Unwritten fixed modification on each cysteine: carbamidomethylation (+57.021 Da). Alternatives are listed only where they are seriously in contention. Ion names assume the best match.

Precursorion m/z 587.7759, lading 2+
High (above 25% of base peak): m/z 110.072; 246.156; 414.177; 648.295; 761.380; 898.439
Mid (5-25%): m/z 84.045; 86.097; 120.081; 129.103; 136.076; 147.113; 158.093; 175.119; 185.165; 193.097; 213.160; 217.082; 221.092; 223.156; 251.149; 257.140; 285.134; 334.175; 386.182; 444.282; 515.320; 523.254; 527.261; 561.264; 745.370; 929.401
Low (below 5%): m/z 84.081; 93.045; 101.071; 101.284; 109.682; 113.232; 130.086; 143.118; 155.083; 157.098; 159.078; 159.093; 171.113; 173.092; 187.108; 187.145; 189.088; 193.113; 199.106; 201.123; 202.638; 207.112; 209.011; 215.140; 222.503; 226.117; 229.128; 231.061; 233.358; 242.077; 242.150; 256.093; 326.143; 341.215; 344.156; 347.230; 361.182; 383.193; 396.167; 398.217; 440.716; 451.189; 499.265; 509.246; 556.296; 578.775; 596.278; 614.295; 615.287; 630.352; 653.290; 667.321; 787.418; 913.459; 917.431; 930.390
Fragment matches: 175.119 (y1 +R) | 246.156 (y2 +A) | 361.182 (y3 +D) | 561.264 (y5 +AE) | 648.295 (y6 +S) | 761.380 (y7 +L) | 898.439 (y8 +H) | 523.254 (y9^2 +F) | 414.177 (b3 +(ac)-SFH) | 527.261 (b4 +L) | 614.295 (b5 +S) | 929.401 (b8 +AED) | 158.093 (y1-NH3) | 229.128 (y2-NH3) | 344.156 (y3-NH3) | 440.716 (y8-H2O^2) | 396.167 (b3-H2O) | 509.246 (b4-H2O) | 596.278 (b5-H2O) | 667.321 (b6-H2O) | 386.182 (a3) | 499.265 (a4) | 578.775 (p-H2O^2) | 159.078 (SA internal) | 201.123 (LS internal) | 223.156 (HL-CO internal) | 251.149 (HL internal) | 257.140 (FH-CO internal) | 285.134 (FH internal) | 398.217 (FHL internal) | 84.045 (immonium E-H2O) | 86.097 (immonium L/I) | 110.072 (immonium H) | 120.081 (immonium F)
Likeliest peptide: (ac)-SFHLSAEDAR
Conf.: 0.99
Elemental formula: C50H75N15O18; Theoretical neutral mass: 1173.5415 Da; Precursor mass error: -3.6 ppm; Intensity explained: 76%; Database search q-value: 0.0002; Source protein: Cyanovirin-N domain-containing protein (SMACR_00708, A0A8S8ZT63); Residues: 2-11; Neutral mass: 1173.537 Da; Order not shown by the fragments: A6-E7

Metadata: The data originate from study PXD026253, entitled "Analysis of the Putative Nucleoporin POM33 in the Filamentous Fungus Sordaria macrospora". Taxon: Sordaria macrospora. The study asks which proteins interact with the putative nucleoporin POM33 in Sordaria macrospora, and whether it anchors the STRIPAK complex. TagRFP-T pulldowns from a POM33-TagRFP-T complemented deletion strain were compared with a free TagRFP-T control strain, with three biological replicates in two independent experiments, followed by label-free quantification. Experimental condition: material: mycelium; medium: biomalt maize medium (BMM), liquid; time: 3 days growth; extract: anti-TagRFP-T pulldown, in-gel tryptic digest. Cleavage enzyme: trypsin. MS/MS acquired on Q Exactive HF. Processing: isotope clusters collapsed and converted to charge 1; other peaks left as measured.